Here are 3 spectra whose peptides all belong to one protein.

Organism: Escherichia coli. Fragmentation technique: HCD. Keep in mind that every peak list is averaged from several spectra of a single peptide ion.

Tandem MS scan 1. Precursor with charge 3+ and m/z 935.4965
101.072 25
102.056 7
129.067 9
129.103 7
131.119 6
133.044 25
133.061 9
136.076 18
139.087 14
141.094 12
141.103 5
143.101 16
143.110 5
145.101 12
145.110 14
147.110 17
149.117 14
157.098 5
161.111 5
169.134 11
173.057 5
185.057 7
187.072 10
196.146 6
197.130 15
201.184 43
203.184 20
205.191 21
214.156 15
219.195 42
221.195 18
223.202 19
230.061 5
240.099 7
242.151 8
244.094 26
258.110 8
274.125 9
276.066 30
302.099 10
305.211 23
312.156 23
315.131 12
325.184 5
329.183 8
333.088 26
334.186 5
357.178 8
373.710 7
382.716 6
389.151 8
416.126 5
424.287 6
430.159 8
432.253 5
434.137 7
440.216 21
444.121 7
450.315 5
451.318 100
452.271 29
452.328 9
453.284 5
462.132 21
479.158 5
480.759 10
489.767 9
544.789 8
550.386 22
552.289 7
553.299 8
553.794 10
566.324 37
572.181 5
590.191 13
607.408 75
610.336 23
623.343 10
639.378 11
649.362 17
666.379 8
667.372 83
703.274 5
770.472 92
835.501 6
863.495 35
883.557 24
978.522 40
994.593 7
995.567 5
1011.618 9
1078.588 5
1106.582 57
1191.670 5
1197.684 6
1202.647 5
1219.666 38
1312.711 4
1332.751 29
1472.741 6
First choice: (+304.21)-FNTPVDQLLC(+57.02)DGEQIYGVK(+304.21)
Probability correct: 0.99
Fragment ions: 451.318: y1 | 550.386: y2 | 607.408: y3 | 770.472: y4 | 883.557: y5 | 1011.618: y6 | 1197.684: y8 | 1312.711: y9 | 1472.741: y10 | 566.324: b2 | 667.372: b3 | 863.495: b5 | 978.522: b6 | 1106.582: b7 | 1219.666: b8 | 1332.751: b9 | 994.593: y6-NH3 | 649.362: b3-H2O | 1202.647: b8-NH3 | 424.287: a1 | 639.378: a3 | 835.501: a5 | 1078.588: a7 | 1191.670: a8 | 129.103: internal GV-CO | 157.098: internal GV | 169.134: internal PV-CO | 173.057: internal DG | 187.072: internal GE | 197.130: internal PV | 214.156: internal QL-CO | 240.099: internal EQ-H2O | 242.151: internal QL | 244.094: internal DQ | 258.110: internal EQ | 274.125: internal LC(+57.02) | 276.066: internal C(+57.02)D | 302.099: internal DGE | 312.156: internal PVD | 315.131: internal GEQ | 333.088: internal C(+57.02)DG | 357.178: internal DQL | 389.151: internal LC(+57.02)D | 430.159: internal DGEQ | 440.216: internal PVDQ | 462.132: internal C(+57.02)DGE | 553.299: internal PVDQL | 666.379: internal PVDQLL | 101.072: imm. Q | 102.056: imm. E | 133.044: imm. C(cam) | 136.076: imm. Y | 305.211: whole tag | 452.328: y1 M+1

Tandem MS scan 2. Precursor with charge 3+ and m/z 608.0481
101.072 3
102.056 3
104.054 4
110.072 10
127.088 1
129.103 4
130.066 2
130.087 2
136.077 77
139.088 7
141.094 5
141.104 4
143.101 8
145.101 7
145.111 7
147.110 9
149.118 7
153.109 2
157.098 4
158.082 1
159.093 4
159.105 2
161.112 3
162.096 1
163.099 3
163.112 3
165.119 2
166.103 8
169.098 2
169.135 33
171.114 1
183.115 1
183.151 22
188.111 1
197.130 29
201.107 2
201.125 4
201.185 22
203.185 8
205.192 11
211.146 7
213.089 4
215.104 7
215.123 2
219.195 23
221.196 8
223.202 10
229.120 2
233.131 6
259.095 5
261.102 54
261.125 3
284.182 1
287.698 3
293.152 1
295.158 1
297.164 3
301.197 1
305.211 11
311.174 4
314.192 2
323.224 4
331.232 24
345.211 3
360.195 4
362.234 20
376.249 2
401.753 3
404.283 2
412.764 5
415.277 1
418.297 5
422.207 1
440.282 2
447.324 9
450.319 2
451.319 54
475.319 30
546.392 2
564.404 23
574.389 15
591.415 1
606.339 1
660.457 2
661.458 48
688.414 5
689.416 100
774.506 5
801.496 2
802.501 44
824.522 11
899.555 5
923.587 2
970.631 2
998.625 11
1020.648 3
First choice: (+304.21)-GIVDIPVYPLK(+304.21)
Probability correct: 0.99
Fragment ions: 451.319: y1 | 564.404: y2 | 661.458: y3 | 331.232: y3(2+) | 824.522: y4 | 412.764: y4(2+) | 923.587: y5 | 1020.648: y6 | 362.234: b1 | 475.319: b2 | 574.389: b3 | 689.416: b4 | 802.501: b5 | 899.555: b6 | 998.625: b7 | 447.324: a2 | 546.392: a3 | 774.506: a5 | 970.631: a7 | 169.135: internal PV-CO | 183.151: internal IP-CO | 197.130: internal PV | 201.125: internal DI-CO | 211.146: internal IP | 215.104: internal VD | 229.120: internal DI | 233.131: internal YP-CO | 261.125: internal YP | 360.195: internal PVY | 136.077: imm. Y | 305.211: whole tag

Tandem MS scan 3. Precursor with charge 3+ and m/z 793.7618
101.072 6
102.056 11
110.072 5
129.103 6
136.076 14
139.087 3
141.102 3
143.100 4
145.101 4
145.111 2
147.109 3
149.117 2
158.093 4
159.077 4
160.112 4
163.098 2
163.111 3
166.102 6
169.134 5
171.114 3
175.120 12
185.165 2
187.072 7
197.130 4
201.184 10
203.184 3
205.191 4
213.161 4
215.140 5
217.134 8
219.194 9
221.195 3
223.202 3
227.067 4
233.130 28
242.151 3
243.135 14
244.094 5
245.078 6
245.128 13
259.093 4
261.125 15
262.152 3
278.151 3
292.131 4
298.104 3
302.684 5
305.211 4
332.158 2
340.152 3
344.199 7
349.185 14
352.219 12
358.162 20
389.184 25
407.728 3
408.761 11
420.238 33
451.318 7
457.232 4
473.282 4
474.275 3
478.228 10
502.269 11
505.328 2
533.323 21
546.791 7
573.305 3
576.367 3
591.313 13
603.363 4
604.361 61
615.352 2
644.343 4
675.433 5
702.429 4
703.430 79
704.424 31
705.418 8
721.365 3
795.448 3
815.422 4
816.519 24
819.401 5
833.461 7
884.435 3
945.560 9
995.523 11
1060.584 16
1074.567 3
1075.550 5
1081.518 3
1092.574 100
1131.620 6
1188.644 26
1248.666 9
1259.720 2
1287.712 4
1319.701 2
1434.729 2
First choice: (+304.21)-DIAVLEDAGVPYQLLESSR
Probability correct: 0.99
Fragment ions: 175.120: y1 | 262.152: y2 | 349.185: y3 | 478.228: y4 | 591.313: y5 | 995.523: y8 | 1092.574: y9 | 546.791: y9(2+) | 1248.666: y11 | 1319.701: y12 | 1434.729: y13 | 420.238: b1 | 533.323: b2 | 604.361: b3 | 703.430: b4 | 816.519: b5 | 945.560: b6 | 1060.584: b7 | 1131.620: b8 | 1188.644: b9 | 1287.712: b10 | 158.093: y1-NH3 | 245.128: y2-NH3 | 332.158: y3-NH3 | 573.305: y5-H2O | 815.422: y7-NH3 | 407.728: y7-H2O(2+) | 1074.567: y9-H2O | 1075.550: y9-NH3 | 505.328: a2 | 576.367: a3 | 675.433: a4 | 1259.720: a10 | 159.077: internal DA-CO | 169.134: internal VP-CO | 171.114: internal AV | 185.165: internal VL-CO | 187.072: internal DA | 197.130: internal VP | 213.161: internal VL | 215.140: internal LE-CO | 227.067: internal ED-H2O | 233.130: internal PY-CO | 242.151: internal QL | 243.135: internal LE | 244.094: internal DAG | 245.078: internal ED | 261.125: internal PY | 292.131: internal YQ | 340.152: internal LED-H2O | 358.162: internal LED | 389.184: internal PYQ | 457.232: internal VLED | 502.269: internal PYQL | 615.352: internal PYQLL | 101.072: imm. Q | 102.056: imm. E | 136.076: imm. Y | 305.211: whole tag | 704.424: b4 M+1 | 705.418: b4 M+2

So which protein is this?
D-amino acid dehydrogenase (dadA, P0A6J5).

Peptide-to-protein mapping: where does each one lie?
DIAVLEDAGVPYQLLESSR (153-171), FNTPVDQLLCDGEQIYGVK (220-238), GIVDIPVYPLK (263-273).

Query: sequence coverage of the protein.
They account for 49 of the protein's 432 residues (11%).